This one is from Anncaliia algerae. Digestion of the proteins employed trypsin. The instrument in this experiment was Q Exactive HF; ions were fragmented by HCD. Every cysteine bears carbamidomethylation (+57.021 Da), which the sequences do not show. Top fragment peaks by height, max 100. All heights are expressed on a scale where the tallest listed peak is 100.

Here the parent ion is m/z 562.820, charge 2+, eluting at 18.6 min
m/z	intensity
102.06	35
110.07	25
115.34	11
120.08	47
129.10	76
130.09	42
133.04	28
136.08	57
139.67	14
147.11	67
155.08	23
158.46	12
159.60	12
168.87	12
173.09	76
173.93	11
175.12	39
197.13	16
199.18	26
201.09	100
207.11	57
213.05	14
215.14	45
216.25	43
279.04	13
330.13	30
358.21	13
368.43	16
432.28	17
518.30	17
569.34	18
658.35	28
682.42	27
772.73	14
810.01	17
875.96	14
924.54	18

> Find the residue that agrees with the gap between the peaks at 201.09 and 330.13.
Difference 129.04, in line with glutamate (E) (residue mass 129.04).

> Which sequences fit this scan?
AEELLHTALK
Estimated probability: 99%

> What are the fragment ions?
201.09 [b2], 173.09 [a2], 129.10 [y1-H2O], 147.11 [y1], 130.09 [y1-NH3], 102.06 [immonium E], 330.13 [b3], 682.42 [y6], 110.07 [immonium H], 569.34 [y5], 924.54 [y8], 432.28 [y4], 518.30 [y9-H2O++]

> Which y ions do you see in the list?
y1, y4, y5, y6 and y8.

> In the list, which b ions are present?
b2 and b3.